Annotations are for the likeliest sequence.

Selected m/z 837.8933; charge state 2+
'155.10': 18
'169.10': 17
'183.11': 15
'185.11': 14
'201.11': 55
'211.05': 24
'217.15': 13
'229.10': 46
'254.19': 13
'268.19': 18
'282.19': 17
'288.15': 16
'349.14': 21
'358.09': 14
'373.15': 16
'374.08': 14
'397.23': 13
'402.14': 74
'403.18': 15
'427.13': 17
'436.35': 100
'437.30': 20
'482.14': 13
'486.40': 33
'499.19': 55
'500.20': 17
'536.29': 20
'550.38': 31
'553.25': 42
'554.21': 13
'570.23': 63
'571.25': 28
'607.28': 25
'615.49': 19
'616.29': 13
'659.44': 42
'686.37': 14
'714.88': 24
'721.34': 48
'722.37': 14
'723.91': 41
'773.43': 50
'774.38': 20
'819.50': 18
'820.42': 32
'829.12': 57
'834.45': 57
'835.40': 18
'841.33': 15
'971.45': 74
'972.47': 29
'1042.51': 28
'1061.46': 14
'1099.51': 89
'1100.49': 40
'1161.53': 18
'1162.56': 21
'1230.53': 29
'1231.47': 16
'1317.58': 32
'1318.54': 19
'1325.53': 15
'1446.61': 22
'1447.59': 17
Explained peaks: 185.11 y1, 373.15 y3, 536.29 y4, 607.28 y5, 721.34 y6, 834.45 y7, 971.45 y8, 486.40 y8^2, 1042.51 y9, 1099.51 y10, 550.38 y10^2, 1230.53 y11, 1317.58 y12, 659.44 y12^2, 1446.61 y13, 723.91 y13^2, 773.43 y14^2, 229.10 b2, 358.09 b3, 841.33 b8, 570.23 b11^2, 268.19 y2-18, 211.05 b2-18, 427.13 b4-18, 201.11 a2, 829.12 parent-18^2, 722.37 y6 M+1, 835.40 y7 M+1, 972.47 y8 M+1, 1100.49 y10 M+1, 1231.47 y11 M+1, 1318.54 y12 M+1, 1447.59 y13 M+1
Peptide: EVESMGAHLNAYSTR[+10.0083]
Reliability: very strong, 99%
Also possible: n/a
Modifications: a heavy SILAC label on R15
Molecular formula: C63[13C]6H109N17[15N]4O25S
Theoretical neutral mass: 1673.7707 Da
Precursor mass error: +0.8 ppm
Explained intensity: 60%
Species: Homo sapiens
Neutral mass: 1673.772 Da
Stretches of unproven order: S13-T14

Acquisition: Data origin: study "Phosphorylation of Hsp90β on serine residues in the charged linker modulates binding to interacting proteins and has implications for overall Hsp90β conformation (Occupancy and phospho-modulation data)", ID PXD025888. Material from Homo sapiens was analysed. The spectra were recorded on Orbitrap Fusion. Low-resolution MS/MS; allow 0.5 m/z on fragment masses.